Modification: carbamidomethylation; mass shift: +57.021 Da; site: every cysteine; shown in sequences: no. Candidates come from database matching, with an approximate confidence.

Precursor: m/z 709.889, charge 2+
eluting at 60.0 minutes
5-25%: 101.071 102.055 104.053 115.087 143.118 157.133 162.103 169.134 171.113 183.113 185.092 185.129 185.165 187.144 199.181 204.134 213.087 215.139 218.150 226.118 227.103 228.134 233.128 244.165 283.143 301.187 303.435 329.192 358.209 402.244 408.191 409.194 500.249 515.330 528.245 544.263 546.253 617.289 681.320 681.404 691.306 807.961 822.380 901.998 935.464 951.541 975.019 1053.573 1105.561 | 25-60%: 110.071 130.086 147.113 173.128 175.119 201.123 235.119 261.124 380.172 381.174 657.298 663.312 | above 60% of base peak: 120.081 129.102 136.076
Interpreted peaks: y1 +K = 147.11, y2 +G = 204.13, y3 +P = 301.19, y4 +G = 358.21, y7 +FW(ox)D = 822.38, y8 +L = 935.46, y10 +GL = 1105.56, b2 +VT = 201.12, y1-H2O = 129.10, y1-NH3 = 130.09, y6-H2O = 657.30, b2-H2O = 183.11, a2 = 173.13, imm(F) = 120.08
Ranked matches:
- VTIGLLFW(ox)DGPGK - 0.70
Neutral mass: 1417.763 Da

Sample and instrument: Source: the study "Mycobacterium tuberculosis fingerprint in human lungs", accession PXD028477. Species in the dataset: Homo sapiens and Mycobacterium tuberculosis H37Rv. Experimental condition: material: exhaled breath condensate; extract: total protein, trypsin digest. The protease here was trypsin. The mass spectrometer used for acquisition was Q Exactive HF-X.